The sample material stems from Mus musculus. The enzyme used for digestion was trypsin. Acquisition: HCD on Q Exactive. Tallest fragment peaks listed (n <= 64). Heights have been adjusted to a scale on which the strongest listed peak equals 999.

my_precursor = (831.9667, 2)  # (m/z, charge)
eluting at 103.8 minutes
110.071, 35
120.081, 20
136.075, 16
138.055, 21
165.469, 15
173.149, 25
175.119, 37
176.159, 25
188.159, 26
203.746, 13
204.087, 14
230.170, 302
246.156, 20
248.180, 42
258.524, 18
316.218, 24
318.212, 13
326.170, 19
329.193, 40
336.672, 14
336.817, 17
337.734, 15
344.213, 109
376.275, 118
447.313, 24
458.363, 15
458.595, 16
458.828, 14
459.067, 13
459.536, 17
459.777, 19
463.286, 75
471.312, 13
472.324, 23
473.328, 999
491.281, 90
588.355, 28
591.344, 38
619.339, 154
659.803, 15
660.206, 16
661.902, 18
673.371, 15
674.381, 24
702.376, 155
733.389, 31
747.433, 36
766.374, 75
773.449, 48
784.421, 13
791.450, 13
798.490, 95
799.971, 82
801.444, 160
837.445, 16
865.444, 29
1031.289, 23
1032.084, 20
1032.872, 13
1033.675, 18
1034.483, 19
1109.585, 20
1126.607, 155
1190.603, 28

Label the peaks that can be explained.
[(376.275, "y1"), (473.328, "y2"), (588.355, "y3"), (798.490, "y5"), (344.213, "b1"), (491.281, "b2"), (619.339, "b3"), (766.374, "b4"), (865.444, "b5"), (1190.603, "b8"), (702.376, "b4-CH4SO"), (801.444, "b5-CH4SO"), (1126.607, "b8-CH4SO"), (316.218, "a1"), (463.286, "a2"), (591.344, "a3"), (837.445, "a5"), (799.971, "p-CH4SO++"), (326.170, "int(PLD)"), (120.081, "imm(F)"), (230.170, "intact tag")]

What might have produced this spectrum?
(tmt)-NFQM(ox)VPLDPK(tmt)
Confidence in the match: 0.99

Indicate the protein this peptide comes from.
Thrombospondin-2 (Thbs2, Q03350), residues 961 to 970.